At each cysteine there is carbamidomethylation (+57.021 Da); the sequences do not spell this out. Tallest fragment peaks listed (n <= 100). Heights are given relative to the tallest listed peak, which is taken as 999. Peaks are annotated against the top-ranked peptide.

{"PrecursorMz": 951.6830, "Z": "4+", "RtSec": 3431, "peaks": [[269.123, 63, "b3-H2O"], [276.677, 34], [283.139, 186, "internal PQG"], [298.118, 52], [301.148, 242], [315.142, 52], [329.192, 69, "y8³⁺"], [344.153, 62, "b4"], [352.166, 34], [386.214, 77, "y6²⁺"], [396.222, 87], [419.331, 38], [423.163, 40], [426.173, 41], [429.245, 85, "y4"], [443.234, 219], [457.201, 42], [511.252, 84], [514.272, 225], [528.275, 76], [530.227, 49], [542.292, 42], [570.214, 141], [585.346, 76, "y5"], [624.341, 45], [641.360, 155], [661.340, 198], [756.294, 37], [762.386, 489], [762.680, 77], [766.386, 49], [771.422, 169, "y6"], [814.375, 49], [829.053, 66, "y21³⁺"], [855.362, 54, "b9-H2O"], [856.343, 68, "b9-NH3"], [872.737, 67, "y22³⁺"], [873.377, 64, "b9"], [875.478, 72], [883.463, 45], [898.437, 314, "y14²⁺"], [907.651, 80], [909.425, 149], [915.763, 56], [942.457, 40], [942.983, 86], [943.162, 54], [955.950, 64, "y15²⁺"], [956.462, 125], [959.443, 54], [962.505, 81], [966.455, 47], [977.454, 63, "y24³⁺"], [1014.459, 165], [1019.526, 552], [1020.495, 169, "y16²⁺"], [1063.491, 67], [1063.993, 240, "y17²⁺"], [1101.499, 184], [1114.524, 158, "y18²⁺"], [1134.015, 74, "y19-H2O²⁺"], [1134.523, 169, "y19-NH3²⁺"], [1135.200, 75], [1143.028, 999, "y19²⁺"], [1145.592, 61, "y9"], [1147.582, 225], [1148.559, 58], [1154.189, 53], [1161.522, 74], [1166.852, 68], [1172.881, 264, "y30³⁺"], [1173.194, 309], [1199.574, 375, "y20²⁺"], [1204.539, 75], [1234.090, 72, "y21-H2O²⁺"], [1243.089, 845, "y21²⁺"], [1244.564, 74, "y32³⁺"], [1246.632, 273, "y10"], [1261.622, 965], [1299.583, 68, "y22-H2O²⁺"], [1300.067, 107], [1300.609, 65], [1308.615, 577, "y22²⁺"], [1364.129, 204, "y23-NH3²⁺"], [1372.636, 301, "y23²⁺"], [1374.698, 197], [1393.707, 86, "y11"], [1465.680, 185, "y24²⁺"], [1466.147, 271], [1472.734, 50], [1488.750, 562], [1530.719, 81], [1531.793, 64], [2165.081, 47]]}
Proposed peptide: ASQGGTNEQWQMSLGTSEDHQHFTCTIWRPQGK isolated at M+1, probability 0.90
Formula: C161H240N50O54S2
Calculated mass: 3801.7012 Da
Explained intensity: 46%
Cleavages seen: 21 of 32
Source protein: Myeloid-derived growth factor (MYDGF, Q969H8)
Residues: 68-100
Organism: Homo sapiens

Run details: The specimen is from Homo sapiens. Experimental condition: strain: HCA2-hTert; material: primary fibroblasts; genotype: ATG7 knockout; treatment: heavy SILAC labeling (13C6 Arg, 13C6 Lys); time: 2 days of labeling; medium: SILAC MEM with 15% dialyzed FBS; setting: confluent quiescent culture. Fragmentation type: HCD.